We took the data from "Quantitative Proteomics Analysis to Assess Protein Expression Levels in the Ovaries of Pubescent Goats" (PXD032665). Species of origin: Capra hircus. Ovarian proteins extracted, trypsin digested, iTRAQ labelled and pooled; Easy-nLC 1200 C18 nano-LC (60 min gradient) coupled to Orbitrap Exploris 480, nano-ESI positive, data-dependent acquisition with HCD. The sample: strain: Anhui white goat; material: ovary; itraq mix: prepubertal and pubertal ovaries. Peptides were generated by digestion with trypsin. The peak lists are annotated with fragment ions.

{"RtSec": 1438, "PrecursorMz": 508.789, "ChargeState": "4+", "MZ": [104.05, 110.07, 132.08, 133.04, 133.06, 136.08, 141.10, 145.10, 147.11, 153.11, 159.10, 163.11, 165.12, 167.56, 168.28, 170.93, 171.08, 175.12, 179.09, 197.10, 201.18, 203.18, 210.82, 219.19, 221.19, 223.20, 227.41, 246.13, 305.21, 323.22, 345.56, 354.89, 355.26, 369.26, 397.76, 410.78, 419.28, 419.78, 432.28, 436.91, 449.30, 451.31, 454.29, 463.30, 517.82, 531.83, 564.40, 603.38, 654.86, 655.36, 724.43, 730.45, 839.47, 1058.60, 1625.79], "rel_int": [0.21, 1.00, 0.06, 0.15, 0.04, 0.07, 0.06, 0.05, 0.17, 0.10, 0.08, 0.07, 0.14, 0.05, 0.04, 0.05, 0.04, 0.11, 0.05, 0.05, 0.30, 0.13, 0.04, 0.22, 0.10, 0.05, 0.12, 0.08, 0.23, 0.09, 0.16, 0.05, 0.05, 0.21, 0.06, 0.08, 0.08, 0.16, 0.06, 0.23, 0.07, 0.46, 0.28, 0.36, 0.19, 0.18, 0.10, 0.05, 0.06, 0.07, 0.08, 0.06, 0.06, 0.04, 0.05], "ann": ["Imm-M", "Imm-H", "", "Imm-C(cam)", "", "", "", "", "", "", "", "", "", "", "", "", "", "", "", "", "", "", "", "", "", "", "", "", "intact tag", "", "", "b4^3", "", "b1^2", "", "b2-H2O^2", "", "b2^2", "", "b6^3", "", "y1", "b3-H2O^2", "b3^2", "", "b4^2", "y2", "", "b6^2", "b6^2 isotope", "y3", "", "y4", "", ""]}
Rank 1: (+304.21)-K(+304.21)TSHMDC(+57.02)IK(+304.21)
Certainty: near certain
Formula: C66[13C]21H150N23[15N]3O24S2
Explained intensity: 55%
Observed mass: 2031.127 Da